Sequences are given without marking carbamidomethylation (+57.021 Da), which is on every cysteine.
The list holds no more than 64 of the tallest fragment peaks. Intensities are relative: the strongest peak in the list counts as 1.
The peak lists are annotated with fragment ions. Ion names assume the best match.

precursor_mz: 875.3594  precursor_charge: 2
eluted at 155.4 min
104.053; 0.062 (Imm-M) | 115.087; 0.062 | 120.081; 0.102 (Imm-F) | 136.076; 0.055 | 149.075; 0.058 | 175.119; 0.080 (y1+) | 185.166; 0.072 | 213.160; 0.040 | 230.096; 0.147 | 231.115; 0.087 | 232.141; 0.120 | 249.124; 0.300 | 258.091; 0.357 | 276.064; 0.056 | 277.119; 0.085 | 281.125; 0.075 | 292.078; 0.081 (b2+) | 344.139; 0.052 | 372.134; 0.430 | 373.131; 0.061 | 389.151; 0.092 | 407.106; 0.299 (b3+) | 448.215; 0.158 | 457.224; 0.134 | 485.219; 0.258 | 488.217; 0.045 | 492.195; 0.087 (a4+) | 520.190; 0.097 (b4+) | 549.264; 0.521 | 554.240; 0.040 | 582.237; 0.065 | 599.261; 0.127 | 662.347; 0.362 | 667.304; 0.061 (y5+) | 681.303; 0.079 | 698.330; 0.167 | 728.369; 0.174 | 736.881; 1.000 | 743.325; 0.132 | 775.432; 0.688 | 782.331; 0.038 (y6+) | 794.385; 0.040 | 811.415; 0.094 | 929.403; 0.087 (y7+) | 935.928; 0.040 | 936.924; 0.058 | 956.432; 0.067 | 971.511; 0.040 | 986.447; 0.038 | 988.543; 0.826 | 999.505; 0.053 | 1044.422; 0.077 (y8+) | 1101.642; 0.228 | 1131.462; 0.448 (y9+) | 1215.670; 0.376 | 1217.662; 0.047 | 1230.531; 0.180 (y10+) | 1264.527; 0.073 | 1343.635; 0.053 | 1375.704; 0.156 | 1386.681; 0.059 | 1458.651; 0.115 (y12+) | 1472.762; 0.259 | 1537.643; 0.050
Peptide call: MCDLVSDFDEFSER (99%)
Modified residues: only the fixed ones
Calculated mass: 1748.7022 Da
Matched intensity: 17%
Bond coverage: 9 of 13
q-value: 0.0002
Species: Gallus gallus
Neutral mass: 1748.704 Da

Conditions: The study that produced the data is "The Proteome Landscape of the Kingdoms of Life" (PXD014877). Proteins were proteolysed with trypsin. Mass spectrometer: Q Exactive. Fragmentation method: HCD.